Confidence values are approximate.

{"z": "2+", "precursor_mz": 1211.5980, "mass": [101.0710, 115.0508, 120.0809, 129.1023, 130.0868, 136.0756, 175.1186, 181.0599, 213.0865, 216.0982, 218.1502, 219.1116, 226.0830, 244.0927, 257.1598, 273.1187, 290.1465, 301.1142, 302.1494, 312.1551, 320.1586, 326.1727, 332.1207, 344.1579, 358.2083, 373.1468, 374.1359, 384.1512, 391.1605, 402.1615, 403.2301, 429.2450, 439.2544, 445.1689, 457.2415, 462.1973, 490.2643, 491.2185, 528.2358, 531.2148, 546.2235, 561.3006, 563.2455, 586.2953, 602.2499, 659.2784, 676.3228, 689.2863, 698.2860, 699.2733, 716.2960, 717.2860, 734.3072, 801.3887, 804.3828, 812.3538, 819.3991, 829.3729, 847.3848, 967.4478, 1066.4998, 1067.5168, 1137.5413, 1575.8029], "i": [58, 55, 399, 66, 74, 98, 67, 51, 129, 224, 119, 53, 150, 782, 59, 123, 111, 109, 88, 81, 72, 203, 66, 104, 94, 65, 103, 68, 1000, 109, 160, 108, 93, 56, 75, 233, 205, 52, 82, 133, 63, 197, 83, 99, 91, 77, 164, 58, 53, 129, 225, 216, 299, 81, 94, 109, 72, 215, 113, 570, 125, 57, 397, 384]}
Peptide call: NEFATGGGIPDLIAVYQDASGQAK
Est. probability: 0.99
Molecular formula: C106H164N28O37
Backbone bonds with an ion: 15 of 23
Measured neutral mass: 2421.181 Da
Order not shown by the fragments: N1-E2, P10-I13, G21-Q22, A23-K24
Annotated peaks:
- imm. Q, 101.07
- int(GG), 115.05
- imm. F, 120.08
- y1-H2O, 129.10
- y1-NH3, 130.09
- imm. Y, 136.08
- int(PD), 213.09
- a2, 216.10
- y2, 218.15
- int(FA), 219.11
- b2-H2O, 226.08
- b2, 244.09
- int(SGQ), 273.12
- int(FAT-H2O), 302.15
- int(FAT), 320.16
- int(IPD), 326.17
- int(ASGQ), 344.16
- b3-H2O, 373.15
- b3-NH3, 374.14
- b3, 391.16
- int(QDAS), 402.16
- y4, 403.23
- int(IPDL), 439.25
- b4-NH3, 445.17
- b4, 462.20
- y5, 490.26
- b5-NH3, 546.22
- y6, 561.30
- b5, 563.25
- b6-H2O, 602.25
- b7-H2O, 659.28
- y7, 676.32
- b8-H2O, 716.30
- b8-NH3, 717.29
- b8, 734.31
- y8, 804.38
- a9, 819.40
- b9-H2O, 829.37
- b9, 847.38
- y9, 967.45
- y10, 1066.50
- y11, 1137.54
- y15, 1575.80

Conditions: Proteolytic enzyme: trypsin. Recorded on Q Exactive. The peak lists were processed by MaxQuant, which moves fragments of known charge to their 1+ m/z.